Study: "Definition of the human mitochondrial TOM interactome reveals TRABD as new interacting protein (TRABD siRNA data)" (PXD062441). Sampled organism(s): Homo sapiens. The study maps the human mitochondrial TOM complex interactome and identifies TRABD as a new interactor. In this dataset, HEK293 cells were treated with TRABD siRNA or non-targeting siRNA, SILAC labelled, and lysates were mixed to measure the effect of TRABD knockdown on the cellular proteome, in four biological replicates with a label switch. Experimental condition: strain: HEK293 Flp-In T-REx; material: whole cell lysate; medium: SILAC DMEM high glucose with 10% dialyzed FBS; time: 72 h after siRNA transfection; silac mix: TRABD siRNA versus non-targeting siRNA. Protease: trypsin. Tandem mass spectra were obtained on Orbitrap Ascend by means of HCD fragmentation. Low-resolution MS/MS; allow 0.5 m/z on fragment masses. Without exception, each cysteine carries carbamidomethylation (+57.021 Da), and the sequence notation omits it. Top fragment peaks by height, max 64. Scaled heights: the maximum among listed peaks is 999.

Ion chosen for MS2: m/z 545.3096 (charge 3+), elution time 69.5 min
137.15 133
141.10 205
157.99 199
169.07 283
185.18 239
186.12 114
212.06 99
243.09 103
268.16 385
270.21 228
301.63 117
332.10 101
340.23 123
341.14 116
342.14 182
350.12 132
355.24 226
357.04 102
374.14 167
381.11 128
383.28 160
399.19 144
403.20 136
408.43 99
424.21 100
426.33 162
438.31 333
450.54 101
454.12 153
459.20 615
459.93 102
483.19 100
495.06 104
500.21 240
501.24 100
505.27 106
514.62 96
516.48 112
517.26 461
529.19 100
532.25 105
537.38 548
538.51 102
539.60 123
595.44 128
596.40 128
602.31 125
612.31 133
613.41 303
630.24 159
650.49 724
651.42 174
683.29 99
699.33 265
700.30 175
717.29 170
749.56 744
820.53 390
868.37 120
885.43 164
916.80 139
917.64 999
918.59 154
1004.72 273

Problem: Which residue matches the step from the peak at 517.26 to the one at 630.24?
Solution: Taking the difference yields 112.98, in agreement with leucine or isoleucine (L/I), residue mass 113.08.

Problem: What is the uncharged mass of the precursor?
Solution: First m/z − 1.00728, then × 3: 1632.907 Da.

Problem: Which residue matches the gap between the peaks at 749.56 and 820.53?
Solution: Here the gap is 70.97, a match for alanine (A) with its residue mass of 71.04.

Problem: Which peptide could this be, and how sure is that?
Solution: NAGNCLSPAVIVGLLK(+8) (99%)

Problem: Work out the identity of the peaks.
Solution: y1-H2O (137.15) | b2-NH3 (169.07) | b3 (243.09) | y2 (268.16) | y4 (438.31) | y9^2 (459.20) | b5-NH3 (500.21) | b5-NH3 M+1 (501.24) | b5 (517.26) | y5 (537.38) | y5 M+1 (538.51) | precursor-H2O^3 (539.60) | a6 (602.31) | b6-H2O (612.31) | b6 (630.24) | y6 (650.49) | y6 M+1 (651.42) | b7-H2O (699.33) | b7 (717.29) | y7 (749.56) | y8 (820.53) | b9 (885.43) | y9 (917.64) | y9 M+1 (918.59) | y10 (1004.72)

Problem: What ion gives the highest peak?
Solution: That's y9 at m/z 917.64, in other words the last 9 residues (PAVIVGLLK), charge 1+.

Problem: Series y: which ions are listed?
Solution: y2, y4, y5, y6, y7, y8, y9 and y10.

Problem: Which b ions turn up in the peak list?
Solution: b3, b5, b6, b7 and b9.

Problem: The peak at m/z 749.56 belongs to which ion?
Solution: The signal at m/z 749.56 corresponds to y7, namely the last 7 residues (VIVGLLK), charge 1+.